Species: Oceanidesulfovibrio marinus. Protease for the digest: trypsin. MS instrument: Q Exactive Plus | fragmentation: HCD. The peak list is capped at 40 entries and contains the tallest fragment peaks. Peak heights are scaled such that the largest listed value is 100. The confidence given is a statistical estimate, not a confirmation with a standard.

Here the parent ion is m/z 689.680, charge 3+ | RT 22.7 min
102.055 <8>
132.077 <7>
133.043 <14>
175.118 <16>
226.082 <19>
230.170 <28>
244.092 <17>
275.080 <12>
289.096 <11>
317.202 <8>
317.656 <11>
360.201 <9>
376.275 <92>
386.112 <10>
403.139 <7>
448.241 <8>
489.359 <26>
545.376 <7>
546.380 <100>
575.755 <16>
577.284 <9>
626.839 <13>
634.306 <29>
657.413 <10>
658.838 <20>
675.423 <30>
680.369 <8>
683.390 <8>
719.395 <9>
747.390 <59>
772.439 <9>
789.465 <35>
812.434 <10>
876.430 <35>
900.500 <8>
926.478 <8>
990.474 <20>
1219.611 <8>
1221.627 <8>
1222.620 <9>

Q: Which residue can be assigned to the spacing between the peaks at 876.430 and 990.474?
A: Difference 114.044, in line with asparagine (N) (residue mass 114.043).

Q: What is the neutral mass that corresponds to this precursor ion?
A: Subtract 1.00728 from the m/z and multiply the result by 3: 2066.018 Da.

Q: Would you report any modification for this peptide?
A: Modified: yes (a TMT 6/10/11-plex tag on the N-terminus, oxidation on M2, carbamidomethylation on C8 and a TMT 6/10/11-plex tag on K14).

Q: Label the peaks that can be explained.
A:
376.275: y1 +K[+229.1629]
489.359: y2 +L
546.380: y3 +G
675.423: y4 +E
789.465: y5 +N
448.241: b2 +[+229.1629]-AM[+15.9949]
577.284: b3 +E
634.306: b4 +G
747.390: b5 +I
876.430: b6 +E
990.474: b7 +N
657.413: y4-H2O
772.439: y5-NH3
900.500: y6-NH3
683.390: b5-CH4SO
812.434: b6-CH4SO
926.478: b7-CH4SO
719.395: a5
226.082: internal EN-H2O
244.092: internal EN
275.080: internal NC[+57.0215]
289.096: internal C[+57.0215]Q
403.139: internal NC[+57.0215]Q
102.055: imm(E)
133.043: imm(C(cam))
230.170: tag ion

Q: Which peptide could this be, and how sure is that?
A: [+229.1629]-AM[+15.9949]EGIENC[+57.0215]QNEGLK[+229.1629] (prob. 0.99)

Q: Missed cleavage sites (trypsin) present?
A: No.